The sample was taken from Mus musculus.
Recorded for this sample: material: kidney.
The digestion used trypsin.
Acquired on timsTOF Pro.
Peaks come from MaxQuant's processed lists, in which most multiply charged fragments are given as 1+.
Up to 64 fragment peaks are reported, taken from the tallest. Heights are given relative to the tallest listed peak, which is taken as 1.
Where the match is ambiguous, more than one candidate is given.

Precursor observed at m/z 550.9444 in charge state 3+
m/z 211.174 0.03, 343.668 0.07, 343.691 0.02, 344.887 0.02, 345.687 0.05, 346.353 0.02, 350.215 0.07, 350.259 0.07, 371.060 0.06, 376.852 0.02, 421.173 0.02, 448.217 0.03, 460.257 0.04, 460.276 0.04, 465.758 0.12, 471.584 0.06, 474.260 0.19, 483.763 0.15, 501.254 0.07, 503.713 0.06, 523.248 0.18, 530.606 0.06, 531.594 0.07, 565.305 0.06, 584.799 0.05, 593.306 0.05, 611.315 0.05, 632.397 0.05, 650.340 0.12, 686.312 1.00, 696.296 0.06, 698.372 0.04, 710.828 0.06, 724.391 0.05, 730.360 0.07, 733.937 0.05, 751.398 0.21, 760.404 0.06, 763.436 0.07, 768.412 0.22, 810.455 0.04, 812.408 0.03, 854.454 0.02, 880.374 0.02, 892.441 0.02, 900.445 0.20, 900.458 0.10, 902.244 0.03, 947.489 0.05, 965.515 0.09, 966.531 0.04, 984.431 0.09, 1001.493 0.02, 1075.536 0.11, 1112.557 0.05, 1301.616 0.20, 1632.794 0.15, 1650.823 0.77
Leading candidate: LVHWNTK[+86.0368]YGDFGK [good]
Formula: C78H111N19O21
Matched intensity: 57%
Backbone bonds with an ion: 6 of 12
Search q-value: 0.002
Protein's organism: Mus musculus
Precursor neutral mass: 1649.811 Da
Termini: one end was not made by the enzyme
Fragment annotation: b(3) = 350.215; y(4)-18 = 448.217; b(7)-18(2+) = 474.260; y(8)(2+) = 501.254; y(5) = 523.248; b(9)-17(2+) = 584.799; b(9)(2+) = 593.306; b(5) = 650.340; y(6) = 686.312; y(11)-18(2+) = 710.828; b(6) = 751.398; y(7) = 900.445; b(7) = 965.515; y(8) = 1001.493; y(10) = 1301.616; parent = 1650.823